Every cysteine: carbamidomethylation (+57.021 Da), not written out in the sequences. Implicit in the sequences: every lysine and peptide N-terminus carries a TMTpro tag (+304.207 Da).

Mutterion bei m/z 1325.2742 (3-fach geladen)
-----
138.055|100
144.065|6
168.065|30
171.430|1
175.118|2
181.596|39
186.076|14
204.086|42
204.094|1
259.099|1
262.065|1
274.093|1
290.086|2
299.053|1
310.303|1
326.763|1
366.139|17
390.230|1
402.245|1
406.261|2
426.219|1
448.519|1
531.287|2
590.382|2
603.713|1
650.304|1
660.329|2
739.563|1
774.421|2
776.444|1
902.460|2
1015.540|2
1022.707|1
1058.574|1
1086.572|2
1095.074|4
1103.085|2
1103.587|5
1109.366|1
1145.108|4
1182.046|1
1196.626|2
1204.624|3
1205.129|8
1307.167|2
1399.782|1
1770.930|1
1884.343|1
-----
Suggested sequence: TLAGENQTALEIEELNR plus an N-glycan near 1769 Da; its composition is open (0.90)
Neutral mass: 3972.801 Da
Fragment annotation:
oxonium HexNAc fragment	138.06
oxonium HexNAc fragment	144.07
oxonium HexNAc-2H2O	168.07
y1	175.12
oxonium HexNAc-H2O	186.08
oxonium HexNAc	204.09
oxonium HexHexNAc	366.14
y3	402.25
b1	406.26
y4	531.29
b3	590.38
y5	660.33
b5	776.44
y7	902.46
y8	1015.54
y9	1086.57
Y0++	1103.09
Y1++	1204.62
Y1++ isotope	1205.13

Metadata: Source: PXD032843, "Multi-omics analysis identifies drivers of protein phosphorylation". Sample: Mus musculus. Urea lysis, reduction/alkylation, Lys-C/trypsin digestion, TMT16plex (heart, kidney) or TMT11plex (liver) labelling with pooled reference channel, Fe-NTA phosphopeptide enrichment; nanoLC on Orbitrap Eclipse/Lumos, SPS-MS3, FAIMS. The protein sample was treated with trypsin for digestion. These are HCD spectra.